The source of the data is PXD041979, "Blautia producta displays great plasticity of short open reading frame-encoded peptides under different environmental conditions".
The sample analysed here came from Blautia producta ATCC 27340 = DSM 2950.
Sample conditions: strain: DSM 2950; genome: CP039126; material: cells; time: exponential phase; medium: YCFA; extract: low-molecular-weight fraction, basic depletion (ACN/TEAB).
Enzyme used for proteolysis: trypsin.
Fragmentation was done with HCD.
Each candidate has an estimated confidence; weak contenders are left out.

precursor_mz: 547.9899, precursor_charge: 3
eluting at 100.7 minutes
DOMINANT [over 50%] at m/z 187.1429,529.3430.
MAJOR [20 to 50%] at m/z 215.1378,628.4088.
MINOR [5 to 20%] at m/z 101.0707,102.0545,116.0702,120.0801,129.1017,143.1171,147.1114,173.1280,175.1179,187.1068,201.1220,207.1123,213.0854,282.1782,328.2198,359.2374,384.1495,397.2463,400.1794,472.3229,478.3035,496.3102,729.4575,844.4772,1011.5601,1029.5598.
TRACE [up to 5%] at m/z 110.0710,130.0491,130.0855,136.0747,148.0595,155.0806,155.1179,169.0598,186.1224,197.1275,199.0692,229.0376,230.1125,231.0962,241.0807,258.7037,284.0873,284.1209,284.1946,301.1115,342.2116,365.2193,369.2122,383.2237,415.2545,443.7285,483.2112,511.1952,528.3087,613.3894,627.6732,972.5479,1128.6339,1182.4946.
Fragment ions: y1+ +R = 175.1179 | y3+ +IA = 359.2374 | y4+ +I = 472.3229 | y5+ +G = 529.3430 | y6+ +V = 628.4088 | y7+ +T = 729.4575 | y8+ +D = 844.4772 | y9+ +Q = 972.5479 | y10+ +G = 1029.5598 | y11+ +V = 1128.6339 | b2+ +TI = 215.1378 | b3+ +I = 328.2198 | b4+ +S = 415.2545 | b6+ +VV = 613.3894 | y3-NH3+ = 342.2116 | y10-H2O+ = 1011.5601 | b2-H2O+ = 197.1275 | b4-H2O+ = 397.2463 | b5-H2O+ = 496.3102 | a2+ = 187.1429 | int IS-CO = 173.1280 | int SV = 187.1068 | int IS = 201.1220 | int GII = 284.1946 | int GQD = 301.1115 | int VGQD = 400.1794 | Imm-Q = 101.0707
Ranked matches:
#1 TIISVVGQDTVGIIAR (confidence 0.99)
Calculated monoisotopic mass: 1640.9461 Da | Share of listed intensity explained: 69% | Bond coverage: 13 of 15 | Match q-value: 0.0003 | Protein match: UPF0237 protein GXM18_00655 (GXM18_00655, A0ABX6J219) | Position in protein: 4-19 | Order taken from the database: T1-I2, I14-A15